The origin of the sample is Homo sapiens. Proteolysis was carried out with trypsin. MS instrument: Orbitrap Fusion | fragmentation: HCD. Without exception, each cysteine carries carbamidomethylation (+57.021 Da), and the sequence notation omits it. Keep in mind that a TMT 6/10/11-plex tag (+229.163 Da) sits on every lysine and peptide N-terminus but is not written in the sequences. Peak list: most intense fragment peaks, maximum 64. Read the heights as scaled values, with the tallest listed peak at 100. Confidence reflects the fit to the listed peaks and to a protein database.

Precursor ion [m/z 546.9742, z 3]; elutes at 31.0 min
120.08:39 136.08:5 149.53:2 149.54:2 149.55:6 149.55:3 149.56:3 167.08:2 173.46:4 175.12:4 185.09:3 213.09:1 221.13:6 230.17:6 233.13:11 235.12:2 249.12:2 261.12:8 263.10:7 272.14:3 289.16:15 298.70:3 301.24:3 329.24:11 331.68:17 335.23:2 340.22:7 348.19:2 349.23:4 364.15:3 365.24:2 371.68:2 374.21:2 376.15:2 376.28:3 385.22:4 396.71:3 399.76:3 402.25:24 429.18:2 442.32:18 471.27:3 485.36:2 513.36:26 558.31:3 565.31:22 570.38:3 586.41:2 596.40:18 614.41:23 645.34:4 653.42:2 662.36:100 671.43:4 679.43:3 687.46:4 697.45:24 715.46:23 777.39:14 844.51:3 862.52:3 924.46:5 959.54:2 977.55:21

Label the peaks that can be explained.
y_1 +R 175.12
y_3 +GG 289.16
y_4 +L 402.25
y_5 +Y 565.31
y_6 +P 662.36
y_6++ 331.68
y_7 +D 777.39
y_8 +F 924.46
b_1 +V 329.24
b_2 +L 442.32
b_3 +A 513.36
b_4 +T 614.41
b_5 +T 715.46
b_6 +F 862.52
b_7 +D 977.55
y_3-NH3 272.14
y_4-NH3 385.22
y_6-NH3 645.34
b_4-H2O 596.40
b_5-H2O 697.45
b_6-H2O 844.51
b_7-H2O 959.54
a_1 301.24
a_3 485.36
a_4 586.41
a_5 687.46
int DP-CO 185.09
int DP 213.09
int TF-CO 221.13
int PY-CO 233.13
int TF 249.12
int PY 261.12
int FD 263.10
int TFD 364.15
int PYL 374.21
int DPY 376.15
imm. F 120.08
imm. Y 136.08
cleaved tag 230.17

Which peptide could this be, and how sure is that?
VLATTFDPYLGGR
Probability correct: 99%

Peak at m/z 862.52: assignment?
The peak at m/z 862.52 comes from b_6, that is, the first 6 residues (VLATTF), charge 1+.